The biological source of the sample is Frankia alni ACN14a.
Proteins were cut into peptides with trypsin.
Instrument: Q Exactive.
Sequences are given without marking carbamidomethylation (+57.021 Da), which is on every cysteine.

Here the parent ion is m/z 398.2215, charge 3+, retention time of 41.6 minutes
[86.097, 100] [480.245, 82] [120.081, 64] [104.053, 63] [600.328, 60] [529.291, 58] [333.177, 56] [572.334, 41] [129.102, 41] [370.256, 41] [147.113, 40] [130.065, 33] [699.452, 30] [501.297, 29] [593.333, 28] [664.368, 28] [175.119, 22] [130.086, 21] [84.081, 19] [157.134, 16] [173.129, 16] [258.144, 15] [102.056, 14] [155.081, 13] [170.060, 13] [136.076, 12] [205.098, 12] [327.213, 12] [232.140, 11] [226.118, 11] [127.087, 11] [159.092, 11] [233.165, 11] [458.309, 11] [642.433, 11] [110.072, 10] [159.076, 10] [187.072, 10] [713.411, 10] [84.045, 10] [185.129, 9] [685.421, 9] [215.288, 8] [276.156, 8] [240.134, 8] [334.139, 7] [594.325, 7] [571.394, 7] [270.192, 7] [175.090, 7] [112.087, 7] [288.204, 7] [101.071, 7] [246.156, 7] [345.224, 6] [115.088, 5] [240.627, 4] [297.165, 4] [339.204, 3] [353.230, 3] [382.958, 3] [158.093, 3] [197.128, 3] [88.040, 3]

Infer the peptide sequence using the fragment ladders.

The precursor m/z of 398.2215 at charge 3+ translates to a neutral mass of 1191.643 Da.

y series, read from the C-terminus, starting from water plus a proton (19.018):
y1 147.113: +128.095 = K
y2 276.156: +129.043 = E
y3 333.177: +57.021 = G
y4 480.245: +147.068 = F
y5 593.333: +113.088 = L/I
y6 664.368: +71.035 = A
Taking the last y ion from MH+ leaves 528.28 = a gap, left open

b ladder as read from the N-terminus, with a proton (1.007) as the base:
b2 270.192: +269.185 = a gap that fits L/I + R (order open)
b3 327.213: +57.021 = G
b5 529.291: +202.078 = a gap that fits A + M, or D + S, or T + T (order open)
b6 600.328: +71.037 = A
b7 713.411: +113.083 = L/I

What the steps support is <269.185>G<202.078>ALFGEK; they leave the rest open. Each L may be isoleucine.

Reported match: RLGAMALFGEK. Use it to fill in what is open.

- RL: calculated 269.185, observed 269.185
- AM: calculated 202.078, observed 202.078
Calculated mass 1191.643 Da; observed 1191.643 Da.

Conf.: near certain, 99%
Fragment ions: y1+ (147.11), y2+ (276.16), y3+ (333.18), y4+ (480.25), y4++ (240.63), y5+ (593.33), y5++ (297.17), y6+ (664.37), b2+ (270.19), b3+ (327.21), b5+ (529.29), b6+ (600.33), b7+ (713.41), y1-H2O+ (129.10), y1-NH3+ (130.09), y2-H2O+ (258.14), b2-NH3++ (127.09), a5+ (501.30), a6+ (572.33), a7+ (685.42), int. AL-CO (157.13), int. GE-CO (159.08), int. AL (185.13), int. GE (187.07), int. FG (205.10), int. FGE (334.14), imm. E-H2O (84.05), imm. K-NH3 (84.08), imm. L/I (86.10), imm. E (102.06), imm. M (104.05), imm. R-NH3 (112.09), imm. F (120.08)